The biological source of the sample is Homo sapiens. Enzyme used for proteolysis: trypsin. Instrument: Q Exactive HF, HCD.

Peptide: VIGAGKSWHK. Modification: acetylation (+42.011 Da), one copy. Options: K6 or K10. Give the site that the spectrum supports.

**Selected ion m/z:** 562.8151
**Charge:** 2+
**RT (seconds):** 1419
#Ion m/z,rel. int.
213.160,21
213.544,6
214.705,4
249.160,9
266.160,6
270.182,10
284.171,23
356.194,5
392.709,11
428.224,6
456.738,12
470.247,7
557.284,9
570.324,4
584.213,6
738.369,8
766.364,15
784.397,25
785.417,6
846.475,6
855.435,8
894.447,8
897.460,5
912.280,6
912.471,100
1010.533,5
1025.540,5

The site is K6, and the peptide is written VIGAGK[Acetyl]SWHK. What is seen for y2+ at 284.171, y3+ at 470.247 and y4+ at 557.284 fits K6 and does not fit K10.

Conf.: 99%
Assignments: {"912.47": "y8+", "784.40": "y6+", "284.17": "y2+", "213.16": "b2+", "456.74": "y8++", "392.71": "y6++", "270.18": "b3+", "557.28": "y4+", "855.44": "y7+", "894.45": "y8-H2O+", "470.25": "y3+", "266.16": "y2-H2O+", "428.22": "y7++", "1025.54": "y9+", "356.19": "int. GAGK[Acetyl]"}